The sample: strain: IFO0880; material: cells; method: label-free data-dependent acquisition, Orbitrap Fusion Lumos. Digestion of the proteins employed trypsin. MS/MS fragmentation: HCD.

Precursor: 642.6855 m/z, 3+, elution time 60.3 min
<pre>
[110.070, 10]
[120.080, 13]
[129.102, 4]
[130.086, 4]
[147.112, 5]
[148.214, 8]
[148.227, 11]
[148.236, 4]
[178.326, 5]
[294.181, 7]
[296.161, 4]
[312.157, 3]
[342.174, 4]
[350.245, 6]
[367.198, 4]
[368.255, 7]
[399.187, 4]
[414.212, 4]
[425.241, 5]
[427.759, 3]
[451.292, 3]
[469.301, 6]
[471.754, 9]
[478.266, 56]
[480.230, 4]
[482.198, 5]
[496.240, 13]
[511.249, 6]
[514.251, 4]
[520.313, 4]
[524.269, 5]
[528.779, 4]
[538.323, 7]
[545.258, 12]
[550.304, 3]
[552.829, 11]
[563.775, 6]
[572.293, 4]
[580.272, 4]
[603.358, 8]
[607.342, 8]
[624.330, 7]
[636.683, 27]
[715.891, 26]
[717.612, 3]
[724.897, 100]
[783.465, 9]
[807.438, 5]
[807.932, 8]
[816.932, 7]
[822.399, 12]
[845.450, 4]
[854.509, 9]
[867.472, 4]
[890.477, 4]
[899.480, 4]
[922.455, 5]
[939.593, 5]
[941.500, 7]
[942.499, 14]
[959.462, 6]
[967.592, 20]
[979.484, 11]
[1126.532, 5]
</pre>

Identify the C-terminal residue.
Lysine, symbol K.

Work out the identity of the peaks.
147.112 y1; 294.181 y2; 478.266 y4; 822.399 y7; 959.462 y8; 480.230 y8^2+; 572.293 y10^2+; 783.465 b7; 854.509 b8; 427.759 b8^2+; 967.592 b9; 552.829 b10^2+; 603.358 b11^2+; 724.897 b13^2+; 816.932 b15^2+; 890.477 b16^2+; 129.102 y1-18; 130.086 y1-17; 563.775 y10-17^2+; 715.891 b13-18^2+; 807.932 b15-18^2+; 939.593 a9; 636.683 parent-18^3+; 482.198 internal-HTQD; 110.070 immonium H; 120.080 immonium F

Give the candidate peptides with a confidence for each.
RAILSLEALHTQDPSFK (confidence 99%)

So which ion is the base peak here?
The peak at m/z 724.897 is b13^2+: the first 13 residues (RAILSLEALHTQD), charge 2+.

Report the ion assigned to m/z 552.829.
m/z 552.829: b10^2+, the first 10 residues (RAILSLEALH), charge 2+.

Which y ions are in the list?
y1, y2, y4, y7, y8 and y10.

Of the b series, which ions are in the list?
b7, b8, b9, b10, b11, b13, b15 and b16.